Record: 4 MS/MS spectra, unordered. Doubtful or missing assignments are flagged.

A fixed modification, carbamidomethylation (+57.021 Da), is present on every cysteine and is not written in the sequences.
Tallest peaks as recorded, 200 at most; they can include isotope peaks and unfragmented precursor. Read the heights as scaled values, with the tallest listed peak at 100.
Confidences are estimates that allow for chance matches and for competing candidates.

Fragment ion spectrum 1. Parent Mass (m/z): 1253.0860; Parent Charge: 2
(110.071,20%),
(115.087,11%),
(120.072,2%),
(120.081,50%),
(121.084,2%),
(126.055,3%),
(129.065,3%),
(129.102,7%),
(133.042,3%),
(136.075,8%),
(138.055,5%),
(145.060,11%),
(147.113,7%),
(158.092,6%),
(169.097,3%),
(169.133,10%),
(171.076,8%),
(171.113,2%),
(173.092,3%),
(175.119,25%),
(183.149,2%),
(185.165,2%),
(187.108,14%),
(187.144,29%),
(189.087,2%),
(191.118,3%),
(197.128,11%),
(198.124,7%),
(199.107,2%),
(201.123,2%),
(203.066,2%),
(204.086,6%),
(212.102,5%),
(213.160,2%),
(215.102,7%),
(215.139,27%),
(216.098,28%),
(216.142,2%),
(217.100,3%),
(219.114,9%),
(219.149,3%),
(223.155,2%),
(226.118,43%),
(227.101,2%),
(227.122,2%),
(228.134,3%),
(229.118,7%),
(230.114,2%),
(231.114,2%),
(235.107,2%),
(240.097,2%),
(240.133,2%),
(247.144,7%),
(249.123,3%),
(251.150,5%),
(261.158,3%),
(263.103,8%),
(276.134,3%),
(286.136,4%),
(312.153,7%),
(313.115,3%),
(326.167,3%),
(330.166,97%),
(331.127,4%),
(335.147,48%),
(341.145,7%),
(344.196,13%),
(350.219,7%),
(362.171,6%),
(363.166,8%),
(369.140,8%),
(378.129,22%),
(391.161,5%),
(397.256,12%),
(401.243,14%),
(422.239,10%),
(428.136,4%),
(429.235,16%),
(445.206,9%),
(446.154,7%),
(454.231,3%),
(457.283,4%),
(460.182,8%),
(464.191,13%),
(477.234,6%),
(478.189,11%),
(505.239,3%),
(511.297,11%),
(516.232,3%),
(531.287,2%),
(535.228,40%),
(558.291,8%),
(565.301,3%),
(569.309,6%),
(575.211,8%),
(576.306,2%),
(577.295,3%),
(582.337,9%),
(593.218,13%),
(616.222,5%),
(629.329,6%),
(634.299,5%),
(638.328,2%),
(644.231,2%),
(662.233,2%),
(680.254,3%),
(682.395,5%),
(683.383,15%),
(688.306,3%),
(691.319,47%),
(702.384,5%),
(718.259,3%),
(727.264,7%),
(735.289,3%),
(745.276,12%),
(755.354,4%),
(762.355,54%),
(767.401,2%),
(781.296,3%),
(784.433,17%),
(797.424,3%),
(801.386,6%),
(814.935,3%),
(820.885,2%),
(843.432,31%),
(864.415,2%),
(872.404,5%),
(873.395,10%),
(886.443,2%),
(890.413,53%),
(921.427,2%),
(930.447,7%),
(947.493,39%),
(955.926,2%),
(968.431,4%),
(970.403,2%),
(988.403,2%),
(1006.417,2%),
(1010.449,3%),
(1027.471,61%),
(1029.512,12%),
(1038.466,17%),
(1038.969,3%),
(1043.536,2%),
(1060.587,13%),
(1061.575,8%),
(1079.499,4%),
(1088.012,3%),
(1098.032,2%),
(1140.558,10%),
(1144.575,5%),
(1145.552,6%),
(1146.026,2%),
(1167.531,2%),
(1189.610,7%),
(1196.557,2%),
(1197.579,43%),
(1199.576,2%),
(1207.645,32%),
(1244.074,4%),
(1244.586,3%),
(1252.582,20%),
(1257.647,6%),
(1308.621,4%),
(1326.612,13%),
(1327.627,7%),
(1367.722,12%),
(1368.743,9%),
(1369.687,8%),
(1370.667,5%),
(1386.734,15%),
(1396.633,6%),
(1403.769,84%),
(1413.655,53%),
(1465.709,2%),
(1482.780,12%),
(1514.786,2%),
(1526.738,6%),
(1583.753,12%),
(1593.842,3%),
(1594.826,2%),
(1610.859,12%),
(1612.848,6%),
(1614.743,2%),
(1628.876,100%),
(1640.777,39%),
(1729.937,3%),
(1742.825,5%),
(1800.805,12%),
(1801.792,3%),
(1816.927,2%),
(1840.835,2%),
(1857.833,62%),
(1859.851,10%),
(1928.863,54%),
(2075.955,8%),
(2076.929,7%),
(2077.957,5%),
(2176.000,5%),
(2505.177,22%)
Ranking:
1. TLDVFAGCGGLSEGLHQAGVAECR picked at isotope +1	99%
Observed mass: 2504.157 Da (M+1 peak) | Order not shown by the fragments: T1-L2
Fragment assignments:
330.166	b3
1857.833	y18
1027.471	y9
1928.863	y19
762.355	y7
1413.655	y13
890.413	y8
120.081	imm F
335.147	y2
691.319	y6
1197.579	y11
535.228	y4
1640.777	y16
187.144	a2
215.139	b2
175.119	y1
110.071	imm H
1252.582	precursor++
1038.466	y20++
429.235	b4
187.108	int. DV-CO
464.191	y3
1326.612	y12
1583.753	y15
1800.805	y17
197.128	b2-H2O
1140.558	y10
873.395	y8-NH3
219.114	int. FA
2075.955	y20
460.182	int. VAEC
558.291	b5-H2O
215.102	int. DV
312.153	b3-H2O
247.144	int. VF
1327.627	y12 13C
229.118	int. LD
1396.633	y13-NH3
362.171	int. DVF
629.329	b6-H2O
1526.738	y14
158.092	y1-NH3
872.404	y8-H2O
1742.825	b17
251.150	int. LH
634.299	y5
1244.074	precursor-NH3++
1308.621	y12-H2O
755.354	y14-NH3++
1079.499	y21-NH3++
1244.586	precursor-NH3++ 13C
1038.969	y20++ 13C
1088.012	y21++
228.134	int. GGL
219.149	int. VF-CO
191.118	int. FA-CO
276.134	int. FAG
133.042	imm C(cam)
1010.449	y9-NH3
129.065	int. AG
576.306	b5
201.123	int. LS
820.885	y16++
223.155	int. LH-CO
1614.743	b16
216.142	b2 13C
955.926	y19-H2O++
171.113	int. GL
121.084	imm F 13C

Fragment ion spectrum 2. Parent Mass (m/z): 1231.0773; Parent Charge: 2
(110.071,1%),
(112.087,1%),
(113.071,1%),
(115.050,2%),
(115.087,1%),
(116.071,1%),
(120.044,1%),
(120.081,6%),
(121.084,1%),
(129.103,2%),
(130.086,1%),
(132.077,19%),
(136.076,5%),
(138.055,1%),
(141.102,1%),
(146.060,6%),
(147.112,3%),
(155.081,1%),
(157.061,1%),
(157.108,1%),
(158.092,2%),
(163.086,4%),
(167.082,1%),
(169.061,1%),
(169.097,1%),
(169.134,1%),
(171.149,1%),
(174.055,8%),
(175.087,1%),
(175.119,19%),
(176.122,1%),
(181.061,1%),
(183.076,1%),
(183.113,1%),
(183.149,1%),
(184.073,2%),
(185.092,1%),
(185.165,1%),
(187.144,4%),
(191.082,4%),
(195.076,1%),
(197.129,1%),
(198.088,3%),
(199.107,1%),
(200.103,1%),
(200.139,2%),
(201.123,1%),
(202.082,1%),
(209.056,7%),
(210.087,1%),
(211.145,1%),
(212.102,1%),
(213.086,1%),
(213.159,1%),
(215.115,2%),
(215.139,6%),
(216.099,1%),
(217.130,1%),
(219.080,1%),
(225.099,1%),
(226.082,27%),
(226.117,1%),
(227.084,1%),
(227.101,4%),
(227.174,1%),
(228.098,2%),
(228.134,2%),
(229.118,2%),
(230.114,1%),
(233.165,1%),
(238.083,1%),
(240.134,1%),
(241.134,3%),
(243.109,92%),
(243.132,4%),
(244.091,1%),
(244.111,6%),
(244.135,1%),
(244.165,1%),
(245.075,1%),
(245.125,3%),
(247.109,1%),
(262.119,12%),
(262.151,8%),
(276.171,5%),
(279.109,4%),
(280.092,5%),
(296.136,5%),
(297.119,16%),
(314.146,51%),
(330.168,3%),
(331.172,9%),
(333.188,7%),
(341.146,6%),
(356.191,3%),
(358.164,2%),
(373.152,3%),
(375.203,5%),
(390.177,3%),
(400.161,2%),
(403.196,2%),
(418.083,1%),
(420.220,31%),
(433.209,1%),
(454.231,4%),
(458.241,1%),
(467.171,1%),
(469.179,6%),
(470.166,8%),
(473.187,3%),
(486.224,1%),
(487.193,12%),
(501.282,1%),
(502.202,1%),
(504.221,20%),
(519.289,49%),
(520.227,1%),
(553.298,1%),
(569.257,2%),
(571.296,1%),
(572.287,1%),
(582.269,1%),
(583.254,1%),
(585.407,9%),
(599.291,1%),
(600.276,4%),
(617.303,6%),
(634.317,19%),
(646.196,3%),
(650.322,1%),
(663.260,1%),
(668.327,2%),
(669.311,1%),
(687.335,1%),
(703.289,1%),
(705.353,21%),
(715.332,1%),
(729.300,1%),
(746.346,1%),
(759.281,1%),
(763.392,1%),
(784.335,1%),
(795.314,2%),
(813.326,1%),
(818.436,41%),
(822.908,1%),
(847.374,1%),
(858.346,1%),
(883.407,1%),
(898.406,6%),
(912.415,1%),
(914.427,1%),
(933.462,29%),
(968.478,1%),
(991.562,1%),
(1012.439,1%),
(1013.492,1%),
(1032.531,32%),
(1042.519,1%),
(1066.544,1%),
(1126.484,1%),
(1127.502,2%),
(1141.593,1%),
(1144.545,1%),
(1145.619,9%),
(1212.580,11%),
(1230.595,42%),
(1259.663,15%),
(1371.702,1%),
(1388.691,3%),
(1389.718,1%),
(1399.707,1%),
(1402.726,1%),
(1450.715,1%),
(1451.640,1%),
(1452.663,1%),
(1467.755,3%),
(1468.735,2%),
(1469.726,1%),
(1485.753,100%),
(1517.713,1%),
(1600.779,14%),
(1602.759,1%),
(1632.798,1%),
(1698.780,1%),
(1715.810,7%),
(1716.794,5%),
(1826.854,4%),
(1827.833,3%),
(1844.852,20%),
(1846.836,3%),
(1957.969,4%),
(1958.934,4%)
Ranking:
1. NQAW[Trp->Kynurenin]IEDDPENIVDLADVSASR	90%
Precursor error: -0.2 ppm | Observed mass: 2460.140 Da | Order not shown by the fragments: N1-Q2
Fragment assignments:
1485.753	y14
243.109	b2
314.146	b3
519.289	y5
818.436	y8
1032.531	y10
420.220	y4
933.462	y9
226.082	b2-NH3
705.353	y7
1844.852	y17
504.221	b4
634.317	y6
175.119	y1
297.119	b3-NH3
1259.663	y12
1600.779	y15
262.119	int. AW[Trp->Kynurenin]
487.193	b4-NH3
1145.619	y11
262.151	y2
333.188	y3
1715.810	y16
341.146	int. PEN
244.111	b2 13C
617.303	b5
215.139	int. IE-CO
375.203	int. AW[Trp->Kynurenin]I
296.136	b3-H2O
227.101	int. PE
243.132	int. IE
454.231	int. PENI
1826.854	y17-H2O
600.276	b5-NH3
1827.833	b16
245.125	y2-NH3
473.187	int. IEDD
1467.755	y14-H2O
390.177	int. QAW[Trp->Kynurenin]
1388.691	y13
215.115	a2
1468.735	y14-NH3
158.092	y1-NH3
358.164	int. IED
228.134	int. NI
668.327	int. PENIVD
229.118	int. DL
200.139	int. NI-CO
403.196	y4-NH3
1469.726	y14-NH3 13C
213.159	int. IV
201.123	int. DL-CO
200.103	int. QA
199.107	int. PE-CO
433.209	int. W[Trp->Kynurenin]IE
244.135	int. IE 13C
225.099	b2-H2O
227.084	b2-NH3 13C
746.346	b6
501.282	y5-H2O
599.291	b5-H2O
176.122	y1 13C
216.099	int. EN-CO
112.087	imm R-NH3
1698.780	y16-NH3
245.075	int. ED
185.165	int. IV-CO
553.298	int. PENIV
185.092	int. DP-CO
213.086	int. DP
157.108	y1-H2O
244.091	int. EN

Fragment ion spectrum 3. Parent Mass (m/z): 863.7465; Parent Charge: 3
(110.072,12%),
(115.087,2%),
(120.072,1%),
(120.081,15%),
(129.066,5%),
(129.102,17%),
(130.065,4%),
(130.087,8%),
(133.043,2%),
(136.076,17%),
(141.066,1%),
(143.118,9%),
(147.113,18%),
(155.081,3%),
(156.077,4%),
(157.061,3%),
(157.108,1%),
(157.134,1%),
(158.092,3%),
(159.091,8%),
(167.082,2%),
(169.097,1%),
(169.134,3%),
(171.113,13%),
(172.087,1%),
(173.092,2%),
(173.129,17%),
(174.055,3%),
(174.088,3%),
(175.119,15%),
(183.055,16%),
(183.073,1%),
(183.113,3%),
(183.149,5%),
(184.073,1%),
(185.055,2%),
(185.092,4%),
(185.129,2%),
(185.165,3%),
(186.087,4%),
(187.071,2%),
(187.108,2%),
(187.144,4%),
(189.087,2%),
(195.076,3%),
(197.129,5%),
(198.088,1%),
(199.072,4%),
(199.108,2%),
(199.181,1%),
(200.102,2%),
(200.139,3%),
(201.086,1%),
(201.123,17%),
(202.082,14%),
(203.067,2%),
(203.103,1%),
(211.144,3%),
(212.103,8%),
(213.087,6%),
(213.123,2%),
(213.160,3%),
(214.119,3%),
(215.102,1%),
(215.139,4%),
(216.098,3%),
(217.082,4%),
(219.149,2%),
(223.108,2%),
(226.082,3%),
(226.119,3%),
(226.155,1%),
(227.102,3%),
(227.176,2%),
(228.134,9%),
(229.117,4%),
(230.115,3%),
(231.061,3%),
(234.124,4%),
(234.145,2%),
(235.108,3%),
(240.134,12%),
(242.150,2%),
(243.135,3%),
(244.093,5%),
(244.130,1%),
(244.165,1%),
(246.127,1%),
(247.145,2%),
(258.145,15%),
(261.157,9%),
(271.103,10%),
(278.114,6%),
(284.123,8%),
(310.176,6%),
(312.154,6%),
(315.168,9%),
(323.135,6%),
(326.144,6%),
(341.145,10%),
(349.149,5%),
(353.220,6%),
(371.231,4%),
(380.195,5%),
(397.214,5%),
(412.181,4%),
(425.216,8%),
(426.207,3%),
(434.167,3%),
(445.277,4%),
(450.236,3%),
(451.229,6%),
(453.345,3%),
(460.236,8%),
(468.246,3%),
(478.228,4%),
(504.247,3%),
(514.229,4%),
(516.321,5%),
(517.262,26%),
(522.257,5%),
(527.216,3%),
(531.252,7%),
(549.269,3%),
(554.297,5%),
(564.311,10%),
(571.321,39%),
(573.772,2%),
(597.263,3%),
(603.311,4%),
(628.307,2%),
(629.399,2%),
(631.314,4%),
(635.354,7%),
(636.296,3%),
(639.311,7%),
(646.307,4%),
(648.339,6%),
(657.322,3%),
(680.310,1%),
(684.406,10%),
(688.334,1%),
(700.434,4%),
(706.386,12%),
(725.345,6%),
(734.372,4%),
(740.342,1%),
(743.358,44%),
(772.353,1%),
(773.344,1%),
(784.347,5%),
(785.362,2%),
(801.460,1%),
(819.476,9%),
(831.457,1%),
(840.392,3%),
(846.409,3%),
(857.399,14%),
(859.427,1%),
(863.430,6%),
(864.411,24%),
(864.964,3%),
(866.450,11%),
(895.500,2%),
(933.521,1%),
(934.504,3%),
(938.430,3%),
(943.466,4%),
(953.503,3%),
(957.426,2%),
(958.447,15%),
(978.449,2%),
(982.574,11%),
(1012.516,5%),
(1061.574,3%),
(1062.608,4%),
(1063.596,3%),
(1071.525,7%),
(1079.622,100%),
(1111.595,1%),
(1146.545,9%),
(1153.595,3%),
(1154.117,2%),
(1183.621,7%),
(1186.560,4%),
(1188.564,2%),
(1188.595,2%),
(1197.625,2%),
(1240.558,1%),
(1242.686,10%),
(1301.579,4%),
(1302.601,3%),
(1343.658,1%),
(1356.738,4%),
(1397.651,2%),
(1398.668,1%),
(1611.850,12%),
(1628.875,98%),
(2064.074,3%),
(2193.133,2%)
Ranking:
1. ETQANLDTTITVDDLTNPEGPSEK picked at isotope +1	90%
Organism: Spodoptera frugiperda | Observed mass: 2588.218 Da (M+1 peak) | Order not shown by the fragments: E1-L6, T8-T11, P21-E23
Fragment assignments:
743.358	y7
517.262	y5
147.113	y1
129.102	y1-H2O
258.145	y2-H2O
958.447	y9
857.399	y8
341.145	b3-H2O
460.236	y4
130.087	y1-NH3
284.123	int. PEG
1071.525	y10
639.311	b6-H2O
213.087	b2-H2O
725.345	y7-H2O
412.181	b4-H2O
1186.560	y11
1301.579	y12
646.307	y6
657.322	b6
173.092	y3-H2O++
1188.564	b11
203.103	a2
772.353	b7

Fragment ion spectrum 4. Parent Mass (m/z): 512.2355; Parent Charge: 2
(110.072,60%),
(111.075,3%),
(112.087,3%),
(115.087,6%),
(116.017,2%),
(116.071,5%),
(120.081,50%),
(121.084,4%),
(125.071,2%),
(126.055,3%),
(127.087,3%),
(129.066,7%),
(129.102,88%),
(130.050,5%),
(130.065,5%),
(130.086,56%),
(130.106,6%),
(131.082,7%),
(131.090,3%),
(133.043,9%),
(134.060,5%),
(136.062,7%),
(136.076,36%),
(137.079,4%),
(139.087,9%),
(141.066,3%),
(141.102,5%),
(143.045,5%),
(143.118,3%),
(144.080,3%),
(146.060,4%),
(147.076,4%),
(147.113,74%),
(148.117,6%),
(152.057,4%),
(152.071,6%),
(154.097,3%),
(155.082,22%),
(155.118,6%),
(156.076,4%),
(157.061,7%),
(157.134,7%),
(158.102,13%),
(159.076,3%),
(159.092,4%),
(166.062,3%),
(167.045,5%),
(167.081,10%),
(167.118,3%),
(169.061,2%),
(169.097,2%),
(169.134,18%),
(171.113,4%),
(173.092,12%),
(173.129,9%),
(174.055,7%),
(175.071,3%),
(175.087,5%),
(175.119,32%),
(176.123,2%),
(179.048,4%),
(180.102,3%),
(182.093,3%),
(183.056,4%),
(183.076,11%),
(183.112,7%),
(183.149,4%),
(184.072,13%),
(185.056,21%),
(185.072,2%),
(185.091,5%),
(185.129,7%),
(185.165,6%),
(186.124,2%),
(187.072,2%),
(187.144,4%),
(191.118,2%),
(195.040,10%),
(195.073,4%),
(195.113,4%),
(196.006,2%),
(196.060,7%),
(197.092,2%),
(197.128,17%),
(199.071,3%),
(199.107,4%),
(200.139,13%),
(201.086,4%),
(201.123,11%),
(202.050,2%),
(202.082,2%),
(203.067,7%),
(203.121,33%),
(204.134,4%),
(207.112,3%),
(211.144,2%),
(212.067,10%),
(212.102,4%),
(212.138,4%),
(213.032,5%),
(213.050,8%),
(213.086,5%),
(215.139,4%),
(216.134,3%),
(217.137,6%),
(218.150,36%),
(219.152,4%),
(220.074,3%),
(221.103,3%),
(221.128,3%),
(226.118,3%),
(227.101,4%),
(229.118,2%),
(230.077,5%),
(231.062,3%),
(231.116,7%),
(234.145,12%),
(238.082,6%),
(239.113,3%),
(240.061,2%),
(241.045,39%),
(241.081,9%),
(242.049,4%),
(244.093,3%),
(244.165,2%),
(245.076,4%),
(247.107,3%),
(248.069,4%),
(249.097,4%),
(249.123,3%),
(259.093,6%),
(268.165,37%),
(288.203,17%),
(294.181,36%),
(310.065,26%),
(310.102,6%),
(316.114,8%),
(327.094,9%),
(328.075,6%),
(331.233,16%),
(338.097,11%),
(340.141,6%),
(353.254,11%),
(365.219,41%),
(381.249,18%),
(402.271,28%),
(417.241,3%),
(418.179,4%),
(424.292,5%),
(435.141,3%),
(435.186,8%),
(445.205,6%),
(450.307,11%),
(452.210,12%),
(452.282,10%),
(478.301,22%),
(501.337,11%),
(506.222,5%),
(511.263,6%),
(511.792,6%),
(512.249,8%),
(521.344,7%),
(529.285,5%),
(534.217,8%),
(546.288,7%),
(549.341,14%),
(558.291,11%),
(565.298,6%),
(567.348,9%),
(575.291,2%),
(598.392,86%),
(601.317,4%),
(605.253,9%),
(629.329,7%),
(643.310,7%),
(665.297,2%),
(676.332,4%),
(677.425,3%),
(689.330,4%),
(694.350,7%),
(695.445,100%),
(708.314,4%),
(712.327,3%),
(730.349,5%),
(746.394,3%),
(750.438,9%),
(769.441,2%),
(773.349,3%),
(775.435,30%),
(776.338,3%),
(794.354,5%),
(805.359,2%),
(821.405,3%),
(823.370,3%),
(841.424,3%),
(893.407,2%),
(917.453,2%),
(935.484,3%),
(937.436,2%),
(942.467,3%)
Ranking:
1. EAEEIW[Dioxidation]SK	40%
Observed mass: 1022.456 Da
Fragment assignments:
129.102	y1-H2O
147.113	y1
130.086	y1-NH3
234.145	y2
452.210	y3
173.092	a2
183.076	b2-H2O
435.186	y3-NH3
565.298	y4
148.117	y1 13C
159.092	imm W
676.332	y5-H2O
201.086	b2
216.134	y2-H2O
131.090	y1-NH3 13C

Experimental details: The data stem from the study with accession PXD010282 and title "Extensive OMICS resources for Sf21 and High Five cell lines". Species in the dataset: Spodoptera frugiperda and Trichoplusia ni. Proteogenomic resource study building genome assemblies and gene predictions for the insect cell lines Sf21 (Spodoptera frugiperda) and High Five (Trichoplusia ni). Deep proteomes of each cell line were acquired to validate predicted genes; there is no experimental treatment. Peptides were generated by digestion with trypsin. Peaks come from MaxQuant's processed lists, in which most multiply charged fragments are given as 1+.